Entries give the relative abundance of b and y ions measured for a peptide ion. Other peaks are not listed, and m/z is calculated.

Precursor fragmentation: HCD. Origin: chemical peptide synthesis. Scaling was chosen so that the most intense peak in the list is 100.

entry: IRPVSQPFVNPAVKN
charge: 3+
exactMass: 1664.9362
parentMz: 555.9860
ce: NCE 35
mz_values: [133.061, 233.660, 261.156, 264.661, 270.192, 277.176, 321.682, 341.206, 360.224, 389.732, 431.261, 463.266, 466.314, 493.277, 528.314, 553.346, 642.357, 681.404, 741.425, 888.494, 925.525, 985.547, 1024.594, 1138.637]
intensity_values: [4, 1, 28, 8, 12, 3, 1, 7, 10, 10, 5, 2, 18, 7, 40, 18, 15, 100, 12, 5, 14, 9, 4, 3]
label: ["y1", "b4^2", "y2", "y5^2", "b2", "b5^2", "y6^2", "b6^2", "y3", "b7^2", "y4", "b8^2", "b4", "y9^2", "y5", "b5", "y6", "b6", "y7", "y8", "b8", "y9", "b9", "b10"]

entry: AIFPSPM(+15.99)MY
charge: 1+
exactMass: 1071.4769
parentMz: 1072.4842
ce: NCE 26
mz_values: [185.128, 313.122, 332.197, 429.250, 460.157, 516.282, 557.210, 613.334, 644.242, 741.295, 760.370, 888.363, 891.410, 1001.447]
intensity_values: [1, 1, 3, 2, 1, 1, 73, 1, 5, 100, 2, 39, 7, 1]
label: ["b2", "y2", "b3", "b4", "y3", "b5", "y4", "b6", "y5", "y6", "b7", "y7", "b8", "y8"]

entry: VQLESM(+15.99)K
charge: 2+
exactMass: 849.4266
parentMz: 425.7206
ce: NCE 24
mz_values: [147.113, 228.134, 294.148, 341.218, 376.186, 381.180, 510.223, 623.307, 751.365]
intensity_values: [2, 61, 2, 4, 8, 14, 18, 100, 17]
label: ["y1", "b2", "y2", "b3", "y6^2", "y3", "y4", "y5", "y6"]

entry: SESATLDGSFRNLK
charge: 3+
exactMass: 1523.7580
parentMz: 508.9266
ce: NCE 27
mz_values: [147.113, 217.082, 304.114, 339.208, 411.235, 468.749, 525.291, 575.814, 611.333, 654.849, 719.370, 821.463, 936.490]
intensity_values: [8, 26, 4, 1, 6, 6, 10, 21, 17, 100, 4, 5, 4]
label: ["y1", "b2", "b3", "y5^2", "y7^2", "y8^2", "y9^2", "y10^2", "y11^2", "y12^2", "y13^2", "y7", "y8"]

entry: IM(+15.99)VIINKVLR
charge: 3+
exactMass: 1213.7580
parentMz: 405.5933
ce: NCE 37
mz_values: [175.119, 261.127, 288.203, 315.208, 360.195, 371.750, 387.271, 428.292, 515.366, 629.409, 742.493, 855.577, 954.646]
intensity_values: [100, 29, 47, 8, 35, 7, 51, 7, 27, 66, 80, 48, 7]
label: ["y1", "b2", "y2", "y5^2", "b3", "y6^2", "y3", "y7^2", "y4", "y5", "y6", "y7", "y8"]

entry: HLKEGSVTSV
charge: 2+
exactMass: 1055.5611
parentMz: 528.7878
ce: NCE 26
mz_values: [118.086, 205.118, 251.150, 283.158, 306.166, 376.208, 379.245, 405.234, 426.732, 470.248, 508.288, 549.288, 565.309, 652.341, 678.330, 751.410, 806.425, 852.457, 919.509, 939.489]
intensity_values: [10, 86, 51, 1, 40, 13, 4, 4, 80, 100, 5, 1, 4, 11, 3, 55, 49, 47, 32, 7]
label: ["y1", "y2", "b2", "b5^2", "y3", "b7^2", "b3", "y4", "b8^2", "b9^2", "b4", "y6", "b5", "b6", "y7", "b7", "y8", "b8", "y9", "b9"]

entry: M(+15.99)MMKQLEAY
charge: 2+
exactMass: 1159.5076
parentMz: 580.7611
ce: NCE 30
mz_values: [182.081, 253.118, 279.083, 333.642, 390.184, 410.124, 454.706, 507.243, 538.219, 666.277, 751.398, 779.361, 882.439, 908.404, 979.441, 1013.479]
intensity_values: [100, 47, 25, 4, 4, 21, 14, 4, 7, 26, 8, 21, 8, 24, 11, 18]
label: ["y1", "y2", "b2", "b5^2", "b6^2", "b3", "b7^2", "y8^2", "b4", "b5", "y6", "b6", "y7", "b7", "b8", "y8"]